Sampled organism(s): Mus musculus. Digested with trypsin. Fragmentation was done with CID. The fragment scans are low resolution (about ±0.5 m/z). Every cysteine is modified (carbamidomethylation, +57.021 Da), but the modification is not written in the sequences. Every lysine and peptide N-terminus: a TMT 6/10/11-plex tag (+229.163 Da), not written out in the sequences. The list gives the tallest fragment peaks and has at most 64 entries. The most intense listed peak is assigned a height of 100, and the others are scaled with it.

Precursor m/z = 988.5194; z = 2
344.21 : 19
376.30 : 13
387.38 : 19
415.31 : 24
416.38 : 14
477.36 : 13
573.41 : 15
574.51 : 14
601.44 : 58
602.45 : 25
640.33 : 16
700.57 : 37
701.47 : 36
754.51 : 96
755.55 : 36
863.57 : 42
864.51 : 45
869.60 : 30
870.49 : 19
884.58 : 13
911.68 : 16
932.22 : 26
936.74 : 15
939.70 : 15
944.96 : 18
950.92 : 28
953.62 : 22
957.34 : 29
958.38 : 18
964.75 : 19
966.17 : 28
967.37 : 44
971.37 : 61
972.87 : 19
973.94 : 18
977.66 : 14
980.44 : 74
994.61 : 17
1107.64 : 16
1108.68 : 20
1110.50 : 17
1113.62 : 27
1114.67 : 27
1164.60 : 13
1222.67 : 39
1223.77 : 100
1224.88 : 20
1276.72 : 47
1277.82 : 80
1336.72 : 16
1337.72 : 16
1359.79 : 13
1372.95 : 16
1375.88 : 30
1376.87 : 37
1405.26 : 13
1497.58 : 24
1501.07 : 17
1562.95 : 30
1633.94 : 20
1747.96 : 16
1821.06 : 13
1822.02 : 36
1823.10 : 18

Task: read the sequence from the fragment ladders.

The precursor m/z of 988.5194 at charge 2+ translates to a neutral mass of 1975.024 Da.

From the C-terminus, the y series, with water plus one proton (19.018) as its origin:
y1 376.30: +357.28 = K(+229.16)
y2 477.36: +101.06 = T
y4 754.51: +277.15 = a gap that could be N + Y
y5 869.60: +115.09 = D
y7 1113.62: +244.02 = a gap that could be D + E, or F + P, or L/I + M, or M(+15.99) + P
y8 1276.72: +163.10 = Y
y9 1375.88: +99.16 = V
Spacing between the final y ion and MH+: 600.15 = an unassigned stretch

The b series goes from the N-terminus, and its starting value is a proton (1.007):
b1 344.21: +343.20 = N with the terminal +229.16
b2 415.31: +71.10 = A
b3 601.44: +186.13 = W
b4 700.57: +99.13 = V
b5 863.57: +163.00 = Y
b6 994.61: +131.04 = M
b7 1107.64: +113.03 = L/I
b8 1222.67: +115.03 = D
b9 1336.72: +114.05 = N
From the last b ion to the whole peptide (MH+, less water): 621.30 = an unassigned stretch

b 1336.72 plus y 477.36 differs from the neutral mass plus two protons by 162.96 = Y

With a calculated mass of 1975.028 Da, NAWVYMLDNYTK is the matched peptide. The masses do not tell L from I, so that choice is not read from the ladders.

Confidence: almost certain, 99%
Assignments: 376.30 = y1 | 477.36 = y2 | 754.51 = y4 | 869.60 = y5 | 1113.62 = y7 | 1276.72 = y8 | 1375.88 = y9 | 344.21 = b1 | 415.31 = b2 | 601.44 = b3 | 700.57 = b4 | 863.57 = b5 | 994.61 = b6 | 1107.64 = b7 | 1222.67 = b8 | 1336.72 = b9 | 977.66 = b6-NH3 | 387.38 = a2 | 573.41 = a3 | 980.44 = precursor-NH3++ | 602.45 = b3 isotope | 755.55 = y4 isotope | 870.49 = y5 isotope | 1337.72 = b9 isotope